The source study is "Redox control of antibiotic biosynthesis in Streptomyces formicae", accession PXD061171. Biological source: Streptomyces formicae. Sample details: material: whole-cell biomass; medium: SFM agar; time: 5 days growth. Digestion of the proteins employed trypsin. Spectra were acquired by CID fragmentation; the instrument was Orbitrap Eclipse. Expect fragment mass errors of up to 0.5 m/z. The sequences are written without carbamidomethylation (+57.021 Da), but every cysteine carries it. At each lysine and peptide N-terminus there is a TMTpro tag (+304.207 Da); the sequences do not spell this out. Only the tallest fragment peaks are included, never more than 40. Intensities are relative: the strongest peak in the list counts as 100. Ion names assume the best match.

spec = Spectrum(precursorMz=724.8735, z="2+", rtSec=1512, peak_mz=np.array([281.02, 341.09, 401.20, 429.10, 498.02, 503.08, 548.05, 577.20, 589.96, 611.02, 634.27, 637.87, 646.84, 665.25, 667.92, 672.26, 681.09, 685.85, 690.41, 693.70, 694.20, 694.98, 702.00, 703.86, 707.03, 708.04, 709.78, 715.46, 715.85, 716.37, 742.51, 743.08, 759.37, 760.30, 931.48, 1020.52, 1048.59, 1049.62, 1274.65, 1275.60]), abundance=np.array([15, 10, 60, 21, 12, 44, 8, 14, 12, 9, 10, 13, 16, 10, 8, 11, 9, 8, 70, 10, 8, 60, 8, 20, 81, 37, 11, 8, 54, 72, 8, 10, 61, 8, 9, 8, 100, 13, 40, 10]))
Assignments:
401.20 → y3
759.37 → y7
931.48 → y9
690.41 → b4
1048.59 → b8
1274.65 → b10
637.87 → b10 2+
672.26 → b4-H2O
1020.52 → a8
716.37 → p-H2O 2+
760.30 → y7 iso1
1049.62 → b8 iso1
1275.60 → b10 iso1
Possible sequences: {"GRGDASAEPER": "90%"}
Precursor error: -1.1 ppm; Explained intensity: 48%; Bonds covered: 4 of 10; Species: Streptomyces formicae; Neutral mass: 1447.732 Da; Order not fixed by the main ion series: G1-R2, G3-D4, A5-E8, P9-E10